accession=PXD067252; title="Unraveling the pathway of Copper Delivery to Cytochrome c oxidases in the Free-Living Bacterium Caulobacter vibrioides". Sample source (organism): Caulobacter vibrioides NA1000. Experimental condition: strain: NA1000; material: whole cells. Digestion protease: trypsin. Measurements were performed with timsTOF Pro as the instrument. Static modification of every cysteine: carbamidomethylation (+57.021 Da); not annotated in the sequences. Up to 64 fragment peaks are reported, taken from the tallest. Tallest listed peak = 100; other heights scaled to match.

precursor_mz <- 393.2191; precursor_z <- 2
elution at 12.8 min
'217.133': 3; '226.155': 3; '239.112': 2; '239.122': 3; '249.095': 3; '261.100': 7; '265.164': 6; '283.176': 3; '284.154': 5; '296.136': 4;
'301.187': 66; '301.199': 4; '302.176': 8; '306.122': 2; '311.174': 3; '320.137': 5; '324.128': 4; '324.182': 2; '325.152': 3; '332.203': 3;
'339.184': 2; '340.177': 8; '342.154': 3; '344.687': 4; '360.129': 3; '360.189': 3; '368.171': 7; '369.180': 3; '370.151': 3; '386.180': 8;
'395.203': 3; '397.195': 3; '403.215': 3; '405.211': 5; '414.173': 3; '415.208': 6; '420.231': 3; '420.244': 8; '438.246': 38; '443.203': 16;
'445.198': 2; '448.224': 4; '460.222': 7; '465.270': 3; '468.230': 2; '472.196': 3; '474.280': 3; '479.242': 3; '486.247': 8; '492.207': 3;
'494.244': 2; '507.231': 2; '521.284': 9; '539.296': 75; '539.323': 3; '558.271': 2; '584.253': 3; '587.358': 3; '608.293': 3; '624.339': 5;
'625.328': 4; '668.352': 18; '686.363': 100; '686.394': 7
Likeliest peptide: VFTHGPK (very high)
Elemental formula: C37H56N10O9; Error: +0.6 ppm; Matched intensity: 64%; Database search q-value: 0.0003; Observed mass: 784.424 Da
Peak annotations: 301.187 [y3], 438.246 [y4], 539.296 [y5], 686.363 [y6], 226.155 [y2-H2O], 283.176 [y3-H2O], 521.284 [y5-H2O], 668.352 [y6-H2O], 239.112 [int(TH)], 296.136 [int(THG)], 368.171 [int(FTH-H2O)], 386.180 [int(FTH)], 443.203 [int(FTHG)]